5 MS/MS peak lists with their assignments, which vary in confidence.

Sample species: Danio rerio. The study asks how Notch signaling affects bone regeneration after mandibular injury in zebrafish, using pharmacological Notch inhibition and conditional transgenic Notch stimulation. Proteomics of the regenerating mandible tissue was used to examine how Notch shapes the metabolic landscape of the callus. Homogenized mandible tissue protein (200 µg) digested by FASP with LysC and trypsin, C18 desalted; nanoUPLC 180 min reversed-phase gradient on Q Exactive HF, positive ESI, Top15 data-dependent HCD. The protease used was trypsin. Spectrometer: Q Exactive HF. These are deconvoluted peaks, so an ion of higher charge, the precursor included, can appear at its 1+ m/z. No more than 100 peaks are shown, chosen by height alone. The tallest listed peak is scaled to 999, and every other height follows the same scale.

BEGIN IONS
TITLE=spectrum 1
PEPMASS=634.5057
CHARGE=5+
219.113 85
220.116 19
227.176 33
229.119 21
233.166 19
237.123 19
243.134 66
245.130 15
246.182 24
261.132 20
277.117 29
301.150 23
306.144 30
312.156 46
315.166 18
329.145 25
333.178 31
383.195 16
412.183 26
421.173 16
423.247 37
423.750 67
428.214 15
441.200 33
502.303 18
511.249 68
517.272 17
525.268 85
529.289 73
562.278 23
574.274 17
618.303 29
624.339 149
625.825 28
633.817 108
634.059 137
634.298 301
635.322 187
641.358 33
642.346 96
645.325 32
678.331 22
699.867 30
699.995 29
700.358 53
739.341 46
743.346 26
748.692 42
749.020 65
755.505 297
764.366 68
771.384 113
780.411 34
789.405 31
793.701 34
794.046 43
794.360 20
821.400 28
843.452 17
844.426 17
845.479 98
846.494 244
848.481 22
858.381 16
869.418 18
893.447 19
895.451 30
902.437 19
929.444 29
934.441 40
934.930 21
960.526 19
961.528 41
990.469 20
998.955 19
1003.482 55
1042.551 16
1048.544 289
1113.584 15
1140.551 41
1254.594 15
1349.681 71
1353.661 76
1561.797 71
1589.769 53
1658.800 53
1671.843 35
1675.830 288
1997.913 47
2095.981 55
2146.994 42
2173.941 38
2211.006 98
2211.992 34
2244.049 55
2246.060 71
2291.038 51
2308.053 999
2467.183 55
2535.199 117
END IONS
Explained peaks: 333.178 y3 +ADK | 529.289 y5 +PV | 843.452 y8 +EGK | 1003.482 y9 +C(+57.02) | 1140.551 y10 +H | 1254.594 y11 +N | 1353.661 y12 +V | 1589.769 y14 +HV | 934.441 y16(2+) +MM(+15.99) | 998.955 y17(2+) +E | 2095.981 y18 +V | 2211.006 y19 +D | 2308.053 y20 +P | 793.701 y21(3+) +A | 329.145 b4 | 428.214 b5 +V | 642.346 b7 +TI | 789.405 b8 +F | 858.381 b16(2+) | 315.166 y3-H2O | 902.437 y16-CH4SO(2+) | 2244.049 y20-CH4SO | 2291.038 y20-NH3 | 511.249 b6-H2O | 624.339 b7-H2O | 2146.994 b20-H2O | 301.150 a4 | 312.156 internal PDV | 383.195 internal APDV | 441.200 internal PDVE | 2211.992 y19 13C
Candidate: AGAEVTIFAPDVEMM(+15.99)HVVNHC(+57.02)EGKPVADK as its M+1 isotope, uncertain or AGAEVTIFAPDVEM(+15.99)MHVVNHC(+57.02)EGKPVADK as its M+1 isotope, uncertain
Positional isomers that this scan does not fully resolve.
Organism: Danio rerio

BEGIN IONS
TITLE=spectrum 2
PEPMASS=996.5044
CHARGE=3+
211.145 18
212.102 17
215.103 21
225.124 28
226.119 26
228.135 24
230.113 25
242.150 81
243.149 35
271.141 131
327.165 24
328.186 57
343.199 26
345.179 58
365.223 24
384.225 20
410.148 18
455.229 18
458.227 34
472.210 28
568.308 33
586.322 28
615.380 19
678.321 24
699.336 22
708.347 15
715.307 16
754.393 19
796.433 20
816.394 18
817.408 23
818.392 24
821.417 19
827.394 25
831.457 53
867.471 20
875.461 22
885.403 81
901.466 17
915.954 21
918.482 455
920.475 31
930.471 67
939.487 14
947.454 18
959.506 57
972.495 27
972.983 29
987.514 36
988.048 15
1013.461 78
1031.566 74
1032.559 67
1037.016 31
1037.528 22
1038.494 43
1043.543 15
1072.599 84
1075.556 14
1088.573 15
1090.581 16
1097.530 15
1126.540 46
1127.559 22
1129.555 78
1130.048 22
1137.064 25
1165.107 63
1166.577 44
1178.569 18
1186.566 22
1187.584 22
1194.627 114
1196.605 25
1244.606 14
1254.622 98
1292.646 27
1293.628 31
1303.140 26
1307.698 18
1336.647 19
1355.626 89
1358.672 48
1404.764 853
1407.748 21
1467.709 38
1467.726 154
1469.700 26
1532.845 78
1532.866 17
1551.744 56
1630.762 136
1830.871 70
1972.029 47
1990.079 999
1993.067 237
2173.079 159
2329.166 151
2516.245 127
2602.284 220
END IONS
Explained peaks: 472.210 y3 +C(+57.02)HR | 699.336 y5 +QV | 885.403 y7 +GE | 1013.461 y8 +Q | 1126.540 y9 +L | 1254.622 y10 +Q | 1467.709 y13 +GGV | 1630.762 y14 +Y | 1830.871 y16 +SL | 915.954 y16(2+) | 972.495 y17(2+) +L | 2173.079 y19 +TQ | 2329.166 y21 +GV | 1165.107 y21(2+) | 2602.284 y23 +SW | 1407.748 y25(2+) +VL | 271.141 b3 +GNV | 384.225 b4 +L | 1336.647 y11-NH3 | 1127.559 y20-H2O(2+) | 1292.646 y23-H2O(2+) | 243.149 a3 | 343.199 internal TQL
Candidate: GNVLSWGVTQLSLYGGVQLQGEQVC(+57.02)HR as its M+2 isotope, probable or GNVLSWGVTQ(+0.98)LSLYGGVQLQGEQVC(+57.02)HR as its M+1 isotope, outside chance
Either deamidation, or the instrument picked a heavier isotope.
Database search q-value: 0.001; Organism: Danio rerio

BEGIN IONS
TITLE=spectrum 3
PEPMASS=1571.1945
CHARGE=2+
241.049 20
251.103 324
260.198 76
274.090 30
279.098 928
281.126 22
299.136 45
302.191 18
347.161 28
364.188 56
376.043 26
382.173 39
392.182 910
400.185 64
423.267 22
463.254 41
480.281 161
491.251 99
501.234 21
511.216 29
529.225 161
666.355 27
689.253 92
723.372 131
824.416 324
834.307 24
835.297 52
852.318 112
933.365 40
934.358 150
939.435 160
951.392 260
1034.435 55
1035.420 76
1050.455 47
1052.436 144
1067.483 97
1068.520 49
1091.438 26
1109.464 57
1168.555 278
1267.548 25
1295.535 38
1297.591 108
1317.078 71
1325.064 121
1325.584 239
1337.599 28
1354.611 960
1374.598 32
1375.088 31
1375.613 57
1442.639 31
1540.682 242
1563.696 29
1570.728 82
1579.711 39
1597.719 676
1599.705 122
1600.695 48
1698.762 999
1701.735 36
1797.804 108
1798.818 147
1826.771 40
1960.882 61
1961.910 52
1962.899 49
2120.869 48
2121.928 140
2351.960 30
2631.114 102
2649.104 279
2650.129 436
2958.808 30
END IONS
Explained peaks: 260.198 y2 +LK | 423.267 y3 +Y | 480.281 y4 +G | 666.355 y6 +GE | 723.372 y7 +G | 824.416 y8 +T | 939.435 y9 +D | 1067.483 y10 +Q | 1168.555 y11 +T | 1297.591 y12 +E | 1354.611 y13 +G | 1540.682 y14 +W | 1597.719 y15 +G | 1698.762 y16 +T | 1797.804 y17 +V | 1960.882 y18 +Y | 2649.104 y24 | 1325.064 y24(2+) | 1374.598 y25(2+) +V | 279.098 b2 +DY | 392.182 b3 +I | 491.251 b4 +V | 1599.705 b14 | 463.254 y4-NH3 | 1050.455 y10-NH3 | 1337.599 y13-NH3 | 1579.711 y15-H2O | 1052.436 y19-NH3(2+) | 1267.548 y23-H2O(2+) | 2631.114 y24-H2O | 251.103 a2 | 364.188 a3 | 281.126 internal PSN-H2O | 299.136 internal PSN | 400.185 internal PSNT | 529.225 internal PSNTE | 689.253 internal PSNTEC(+57.02) | 1375.088 y25(2+) 13C | 1600.695 b14 13C | 1798.818 y17 13C | 2650.129 y24 13C
Candidate: DYIVPSNTEC(+57.02)YVTGWGETQDTGGEGYLK as its M+2 isotope, secure
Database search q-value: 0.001; Organism: Danio rerio

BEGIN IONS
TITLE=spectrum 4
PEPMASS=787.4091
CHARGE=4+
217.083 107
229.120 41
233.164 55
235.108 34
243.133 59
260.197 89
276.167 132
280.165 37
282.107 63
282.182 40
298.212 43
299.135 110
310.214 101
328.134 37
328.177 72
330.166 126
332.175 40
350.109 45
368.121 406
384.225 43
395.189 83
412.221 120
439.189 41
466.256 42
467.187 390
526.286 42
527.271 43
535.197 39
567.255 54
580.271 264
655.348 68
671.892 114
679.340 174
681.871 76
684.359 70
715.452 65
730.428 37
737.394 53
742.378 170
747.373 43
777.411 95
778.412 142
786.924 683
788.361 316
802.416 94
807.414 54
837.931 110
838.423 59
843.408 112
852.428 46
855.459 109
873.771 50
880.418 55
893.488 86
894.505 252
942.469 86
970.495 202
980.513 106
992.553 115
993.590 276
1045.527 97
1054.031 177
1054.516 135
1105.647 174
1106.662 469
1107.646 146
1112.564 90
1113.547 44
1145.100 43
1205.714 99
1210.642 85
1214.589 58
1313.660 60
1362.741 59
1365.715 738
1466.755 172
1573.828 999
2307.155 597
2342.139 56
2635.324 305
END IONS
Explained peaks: 276.167 y2 +TR | 655.348 y5 +HIE | 328.177 y5(2+) | 742.378 y6 +S | 855.459 y7 +L | 970.495 y8 +D | 1112.564 y10 +AA | 1365.715 y13 +PGV | 1466.755 y14 +T | 802.416 y15(2+) +H | 837.931 y16(2+) +A | 980.513 y18(2+) +D(+57.02)I | 1054.031 y19(2+) +F | 2307.155 y21 +SL | 1210.642 y22(2+) +L | 807.414 y22(3+) | 299.135 b3 +NSP | 412.221 b4 +L | 1045.527 y19-NH3(2+) | 1145.100 y21-H2O(2+) | 282.107 b3-NH3 | 395.189 b4-NH3 | 384.225 a4 | 310.214 internal PLV | 330.166 internal SEL | 526.286 internal PLVSE
Candidate: NSPLVSELSLFD(+57.02)IAHTPGVAADLSHIETR, favoured

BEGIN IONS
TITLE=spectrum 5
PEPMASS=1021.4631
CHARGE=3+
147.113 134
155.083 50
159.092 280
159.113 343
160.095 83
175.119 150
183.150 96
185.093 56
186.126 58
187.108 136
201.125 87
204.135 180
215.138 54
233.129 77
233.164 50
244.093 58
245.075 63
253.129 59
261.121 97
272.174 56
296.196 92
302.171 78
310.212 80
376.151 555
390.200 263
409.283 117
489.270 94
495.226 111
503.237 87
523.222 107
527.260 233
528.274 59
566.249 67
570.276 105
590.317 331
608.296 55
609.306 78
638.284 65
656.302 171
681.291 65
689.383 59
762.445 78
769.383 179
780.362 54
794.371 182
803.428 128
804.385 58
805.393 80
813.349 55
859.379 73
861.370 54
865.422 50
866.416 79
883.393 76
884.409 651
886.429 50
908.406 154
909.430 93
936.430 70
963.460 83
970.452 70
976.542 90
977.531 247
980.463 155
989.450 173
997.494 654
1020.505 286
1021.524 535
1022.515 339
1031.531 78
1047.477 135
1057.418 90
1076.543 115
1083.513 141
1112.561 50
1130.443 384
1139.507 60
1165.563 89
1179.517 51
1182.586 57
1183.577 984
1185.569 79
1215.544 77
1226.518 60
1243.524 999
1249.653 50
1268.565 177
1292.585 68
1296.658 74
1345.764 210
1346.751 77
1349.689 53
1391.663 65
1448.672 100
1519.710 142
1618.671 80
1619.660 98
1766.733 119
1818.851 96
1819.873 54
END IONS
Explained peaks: 147.113 y1 +K | 204.135 y2 +G | 390.200 y4 +AD | 527.260 y5 +H | 656.302 y6 +E | 769.383 y7 +I | 884.409 y8 +D | 997.494 y9 +L | 1183.577 y10 +W | 1296.658 y11 +I | 1818.851 y15 | 187.108 b2 +SV | 1130.443 b10 | 1243.524 b11 +I | 1618.671 b14 +PYD | 186.126 y2-H2O | 638.284 y6-H2O | 980.463 y9-NH3 | 1165.563 y10-H2O | 1083.513 y18-H2O(2+) | 159.113 a2 | 233.129 internal PY-CO | 244.093 internal DQ | 245.075 internal DE | 261.121 internal PY | 376.151 internal PYD | 523.222 internal PYDF | 159.092 imm W | 160.095 imm W 13C
Candidate: SVDEGFDQHDIPYDFIWLDIEHADGK as its M+1 isotope, probable
Organism: Danio rerio